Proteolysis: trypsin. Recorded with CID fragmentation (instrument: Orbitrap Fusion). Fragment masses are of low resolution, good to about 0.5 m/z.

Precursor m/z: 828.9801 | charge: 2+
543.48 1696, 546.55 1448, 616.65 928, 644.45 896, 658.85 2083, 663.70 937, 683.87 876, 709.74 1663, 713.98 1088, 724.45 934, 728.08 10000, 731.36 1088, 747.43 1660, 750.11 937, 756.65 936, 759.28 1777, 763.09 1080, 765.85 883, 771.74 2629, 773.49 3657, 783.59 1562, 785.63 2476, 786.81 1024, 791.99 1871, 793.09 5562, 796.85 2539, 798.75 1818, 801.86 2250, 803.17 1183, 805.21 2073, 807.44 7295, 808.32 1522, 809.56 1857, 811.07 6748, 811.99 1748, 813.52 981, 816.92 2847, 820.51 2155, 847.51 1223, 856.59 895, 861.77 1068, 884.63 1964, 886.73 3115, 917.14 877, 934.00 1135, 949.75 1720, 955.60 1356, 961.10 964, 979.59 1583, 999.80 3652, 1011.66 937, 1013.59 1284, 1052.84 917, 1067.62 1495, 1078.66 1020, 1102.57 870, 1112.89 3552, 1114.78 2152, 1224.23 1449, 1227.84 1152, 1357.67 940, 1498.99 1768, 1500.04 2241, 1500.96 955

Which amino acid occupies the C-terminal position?
S = serine.

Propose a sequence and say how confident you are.
(tmt)-AEITELILWRPS, very high

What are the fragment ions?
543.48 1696 b3, 546.55 1448 ?, 616.65 928 a4, 644.45 896 b4, 658.85 2083 ?, 663.70 937 ?, 683.87 876 ?, 709.74 1663 ?, 713.98 1088 ?, 724.45 934 ?, 728.08 10000 b10++, 731.36 1088 ?, 747.43 1660 ?, 750.11 937 ?, 756.65 936 ?, 759.28 1777 ?, 763.09 1080 ?, 765.85 883 ?, 771.74 2629 y6, 773.49 3657 b5, 783.59 1562 ?, 785.63 2476 ?, 786.81 1024 ?, 791.99 1871 ?, 793.09 5562 ?, 796.85 2539 ?, 798.75 1818 ?, 801.86 2250 ?, 803.17 1183 ?, 805.21 2073 ?, 807.44 7295 ?, 808.32 1522 ?, 809.56 1857 ?, 811.07 6748 ?, 811.99 1748 ?, 813.52 981 ?, 816.92 2847 ?, 820.51 2155 ?, 847.51 1223 ?, 856.59 895 ?, 861.77 1068 ?, 884.63 1964 y7, 886.73 3115 b6, 917.14 877 ?, 934.00 1135 ?, 949.75 1720 ?, 955.60 1356 ?, 961.10 964 ?, 979.59 1583 ?, 999.80 3652 b7, 1011.66 937 ?, 1013.59 1284 y8, 1052.84 917 ?, 1067.62 1495 ?, 1078.66 1020 ?, 1102.57 870 ?, 1112.89 3552 b8, 1114.78 2152 y9, 1224.23 1449 ?, 1227.84 1152 y10, 1357.67 940 ?, 1498.99 1768 ?, 1500.04 2241 ?, 1500.96 955 ?

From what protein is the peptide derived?
Transmembrane protein with metallophosphoesterase domain (Tmppe, D3Z286), residues 436 to 447.

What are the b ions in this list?
b3, b4, b5, b6, b7, b8 and b10.

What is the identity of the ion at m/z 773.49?
m/z 773.49, ion b5, the first 5 residues (AEITE), charge 1+.

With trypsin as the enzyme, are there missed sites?
None.